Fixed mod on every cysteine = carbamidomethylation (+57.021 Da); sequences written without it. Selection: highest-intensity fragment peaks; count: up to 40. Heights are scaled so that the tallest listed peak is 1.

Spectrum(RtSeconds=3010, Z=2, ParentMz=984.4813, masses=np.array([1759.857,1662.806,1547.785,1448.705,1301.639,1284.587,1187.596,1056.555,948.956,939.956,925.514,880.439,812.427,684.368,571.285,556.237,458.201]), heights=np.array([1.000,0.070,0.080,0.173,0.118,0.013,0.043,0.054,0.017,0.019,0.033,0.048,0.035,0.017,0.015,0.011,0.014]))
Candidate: AHPDVFNMMLQILED[Dehydrated]GR
Match confidence: 65%
Lower-ranked matches: AHPDVFNMMLQILE[Dehydrated]DGR (25%)
Same sequence; the site is what is uncertain.
Explained peaks (best match): 458.201 (y4) | 571.285 (y5 +L) | 684.368 (y6 +I) | 812.427 (y7 +Q) | 925.514 (y8 +L) | 1056.555 (y9 +M) | 1187.596 (y10 +M) | 1301.639 (y11 +N) | 1448.705 (y12 +F) | 1547.785 (y13 +V) | 1662.806 (y14 +D) | 1759.857 (y15 +P) | 880.439 (y15 2+) | 948.956 (y16 2+ +H) | 1284.587 (b11) | 939.956 (y16-H2O 2+)

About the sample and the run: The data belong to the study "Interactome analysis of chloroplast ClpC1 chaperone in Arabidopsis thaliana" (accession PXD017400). The analysed material came from Arabidopsis thaliana. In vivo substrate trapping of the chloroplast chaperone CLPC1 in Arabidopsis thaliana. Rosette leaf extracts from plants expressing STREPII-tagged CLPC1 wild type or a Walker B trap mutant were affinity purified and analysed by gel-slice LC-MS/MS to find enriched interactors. Experimental condition: material: rosette leaf, StrepTactin affinity eluate. The digest was prepared with trypsin. Recorded on Q Exactive.